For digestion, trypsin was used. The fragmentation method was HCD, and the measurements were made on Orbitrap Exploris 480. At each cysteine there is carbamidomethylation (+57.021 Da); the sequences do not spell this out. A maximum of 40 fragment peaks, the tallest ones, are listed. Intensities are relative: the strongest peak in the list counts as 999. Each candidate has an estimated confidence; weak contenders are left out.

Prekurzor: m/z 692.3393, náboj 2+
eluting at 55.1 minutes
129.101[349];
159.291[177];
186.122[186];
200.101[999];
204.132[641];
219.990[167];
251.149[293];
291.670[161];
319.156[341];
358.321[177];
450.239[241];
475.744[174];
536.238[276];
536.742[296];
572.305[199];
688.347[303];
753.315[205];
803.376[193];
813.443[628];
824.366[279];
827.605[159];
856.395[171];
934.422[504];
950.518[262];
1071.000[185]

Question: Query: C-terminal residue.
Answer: Lysine (K)

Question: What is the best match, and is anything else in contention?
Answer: AQLHMDGAQIDGK (prob. 99%)

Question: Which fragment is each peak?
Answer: b2 = 200.10, y2 = 204.13, y9 = 934.42, y1-18 = 129.10, y3 = 319.16, y7 = 688.35, y10(2+) M+1 = 536.74, internal LH = 251.15, b8 = 824.37, y10(2+) = 536.24, b4 = 450.24, b7 = 753.32, y8 = 803.38, y2-18 = 186.12

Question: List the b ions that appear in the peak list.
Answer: b2, b4, b7 and b8.

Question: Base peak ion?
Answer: The m/z 200.101 peak is b2, meaning the first 2 residues (AQ), charge 1+.

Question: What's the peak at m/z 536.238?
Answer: m/z 536.238: y10(2+), the last 10 residues (HMDGAQIDGK), charge 2+.